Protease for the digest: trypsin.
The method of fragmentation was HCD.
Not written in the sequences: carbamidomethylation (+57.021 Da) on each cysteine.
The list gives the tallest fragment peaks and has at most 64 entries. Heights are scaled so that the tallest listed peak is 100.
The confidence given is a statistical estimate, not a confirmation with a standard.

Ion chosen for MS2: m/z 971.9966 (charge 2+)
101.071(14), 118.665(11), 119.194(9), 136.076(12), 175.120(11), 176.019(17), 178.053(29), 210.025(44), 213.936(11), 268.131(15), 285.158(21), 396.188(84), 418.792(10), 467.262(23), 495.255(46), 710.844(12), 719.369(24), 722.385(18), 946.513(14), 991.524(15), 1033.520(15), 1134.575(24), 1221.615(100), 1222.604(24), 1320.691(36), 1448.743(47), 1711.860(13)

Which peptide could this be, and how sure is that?
(-17.03)-QGVQVQVSTSNISSLEGAR (prob. 99%)

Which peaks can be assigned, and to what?
- imm Q, 101.071
- y1, 175.120
- b3, 268.131
- GVQ internal, 285.158
- b4, 396.188
- a5, 467.262
- b5, 495.255
- y7, 719.369
- b7, 722.385
- y9, 946.513
- y10, 1033.520
- y11, 1134.575
- y12, 1221.615
- y13, 1320.691
- y14, 1448.743

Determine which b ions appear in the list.
b3, b4, b5 and b7.

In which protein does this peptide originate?
Fatty acid synthase (FASN, P49327), residues 1935 to 1953.

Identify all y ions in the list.
y1, y7, y9, y10, y11, y12, y13 and y14.